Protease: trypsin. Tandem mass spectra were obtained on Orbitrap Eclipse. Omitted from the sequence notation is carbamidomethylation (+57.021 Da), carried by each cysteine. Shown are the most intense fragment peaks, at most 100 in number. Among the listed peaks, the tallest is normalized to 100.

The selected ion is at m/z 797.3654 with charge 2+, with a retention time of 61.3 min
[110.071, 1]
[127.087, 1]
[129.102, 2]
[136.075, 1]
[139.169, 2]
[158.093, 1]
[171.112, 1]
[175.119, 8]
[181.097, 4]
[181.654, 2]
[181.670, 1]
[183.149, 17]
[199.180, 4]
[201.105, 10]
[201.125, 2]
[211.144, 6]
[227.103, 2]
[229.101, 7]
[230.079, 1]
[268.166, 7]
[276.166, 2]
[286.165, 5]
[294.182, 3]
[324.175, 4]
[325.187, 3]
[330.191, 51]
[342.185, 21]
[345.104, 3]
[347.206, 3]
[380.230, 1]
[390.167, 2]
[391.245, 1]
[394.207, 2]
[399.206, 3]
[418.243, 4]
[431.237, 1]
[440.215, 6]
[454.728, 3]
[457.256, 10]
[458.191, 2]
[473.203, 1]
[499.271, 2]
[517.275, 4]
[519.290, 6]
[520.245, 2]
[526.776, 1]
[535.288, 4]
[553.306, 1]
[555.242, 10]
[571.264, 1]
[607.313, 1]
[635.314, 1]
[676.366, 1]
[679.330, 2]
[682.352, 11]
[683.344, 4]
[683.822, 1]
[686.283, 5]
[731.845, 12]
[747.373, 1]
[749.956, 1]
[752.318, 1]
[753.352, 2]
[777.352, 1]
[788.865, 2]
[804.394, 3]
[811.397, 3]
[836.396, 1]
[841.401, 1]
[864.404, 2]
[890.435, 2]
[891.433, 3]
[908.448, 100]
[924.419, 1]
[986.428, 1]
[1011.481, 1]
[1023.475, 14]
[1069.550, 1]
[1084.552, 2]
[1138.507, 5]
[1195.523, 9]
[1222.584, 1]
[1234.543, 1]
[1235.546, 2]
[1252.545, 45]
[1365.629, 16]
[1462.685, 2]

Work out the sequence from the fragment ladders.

A precursor at m/z 797.3654 with charge 2+ means a neutral mass of 1592.716 Da.

Reading the y ions from the C-terminus, with water plus a proton (19.018) as the start:
y1 175.119: +156.101 = R
y2 276.166: +101.047 = T
y3 347.206: +71.040 = A
y4 418.243: +71.037 = A
y5 519.290: +101.047 = T
y6 682.352: +163.062 = Y
y7 811.397: +129.045 = E
y8 908.448: +97.051 = P
y9 1023.475: +115.027 = D
y10 1138.507: +115.032 = D
y11 1195.523: +57.016 = G
y12 1252.545: +57.022 = G
y13 1365.629: +113.084 = L/I
y14 1462.685: +97.056 = P
Beyond the last y ion, up to the whole peptide (MH+): 131.04 = M

In the b series, reading runs from the N-terminus and begins at a proton (1.007):
b2 229.101: +228.094 = a gap that may be D + L/I, or E + V, or M + P, or N + N (this step gives no order)
b3 342.185: +113.084 = L/I
b4 399.206: +57.021 = G
b(n) 686.283: +287.077 = a gap, left open

Match = MPLGGDDPEYTAATR, mass (calc.) = 1592.714 Da. Caveat: nothing in these steps tells L from I.

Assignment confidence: 99%
Explained peaks: y1 = 175.119 | y2 = 276.166 | y3 = 347.206 | y4 = 418.243 | y5 = 519.290 | y6 = 682.352 | y7 = 811.397 | y8 = 908.448 | y8^2 = 454.728 | y9 = 1023.475 | y10 = 1138.507 | y11 = 1195.523 | y12 = 1252.545 | y13 = 1365.629 | y14 = 1462.685 | y14^2 = 731.845 | b2 = 229.101 | b3 = 342.185 | b4 = 399.206 | b7 = 686.283 | y1-17 = 158.093 | y8-18 = 890.435 | y12-18 = 1234.543 | b3-18 = 324.175 | a2 = 201.105 | int. LG = 171.112 | int. PL-28 = 183.149 | int. PL = 211.144 | int. PE = 227.103 | int. GGD = 230.079 | int. PLG = 268.166 | int. PLGG = 325.187 | int. GGDD = 345.104 | int. PEY = 390.167 | int. PLGGD = 440.215 | int. PLGGDD = 555.242 | Imm-Y = 136.075